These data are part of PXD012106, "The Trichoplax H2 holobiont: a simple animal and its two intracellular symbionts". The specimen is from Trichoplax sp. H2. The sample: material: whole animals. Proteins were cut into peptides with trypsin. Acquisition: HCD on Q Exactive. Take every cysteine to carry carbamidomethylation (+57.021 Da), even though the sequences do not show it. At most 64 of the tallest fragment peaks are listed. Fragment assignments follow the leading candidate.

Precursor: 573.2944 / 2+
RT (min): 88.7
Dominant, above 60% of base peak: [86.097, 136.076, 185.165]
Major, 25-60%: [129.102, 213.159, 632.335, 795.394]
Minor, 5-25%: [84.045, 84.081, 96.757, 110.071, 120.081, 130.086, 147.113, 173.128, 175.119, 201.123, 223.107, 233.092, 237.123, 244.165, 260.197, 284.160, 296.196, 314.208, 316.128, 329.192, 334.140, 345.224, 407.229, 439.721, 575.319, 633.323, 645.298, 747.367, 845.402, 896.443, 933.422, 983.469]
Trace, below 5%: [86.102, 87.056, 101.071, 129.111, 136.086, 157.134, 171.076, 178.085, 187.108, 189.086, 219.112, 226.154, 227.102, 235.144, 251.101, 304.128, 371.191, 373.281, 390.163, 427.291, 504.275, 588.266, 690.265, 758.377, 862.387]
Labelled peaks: y(1) +K at 147.11 | y(2) +P at 244.17 | y(3) +Y at 407.23 | y(5) +PE at 633.32 | y(6) +N at 747.37 | y(7) +D at 862.39 | y(8) +A at 933.42 | b(2) +VL at 213.16 | y(1)-H2O at 129.10 | y(1)-NH3 at 130.09 | y(2)-H2O at 226.15 | a(2) at 185.17 | internal PE at 227.10 | internal PEY at 390.16 | immonium E-H2O at 84.05 | immonium K-NH3 at 84.08 | immonium L/I at 86.10 | immonium N at 87.06 | immonium Y at 136.08
Candidates:
1. VLADNPEYPK (99%)
Molecular formula: C52H80N12O17 | Theoretical neutral mass: 1144.5764 Da | Precursor mass error: -1.9 ppm | Share of listed intensity explained: 51% | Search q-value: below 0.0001 | From protein: Tetratricopeptide repeat protein 21B (TRIADDRAFT_53605, B3RPN7) | Residues: 1291-1300 | Measured neutral mass: 1144.574 Da | Residues the ladder does not order: V1-L2, P6-E7
Another precursor seems to contribute: YSTYGASLER, 2+, precursor 573.77. Ions: y(1) at 175.12 | b(2) at 251.10 | y(4) at 504.28 | y(6) at 632.34 | y(7) at 795.39 | y(8) at 896.44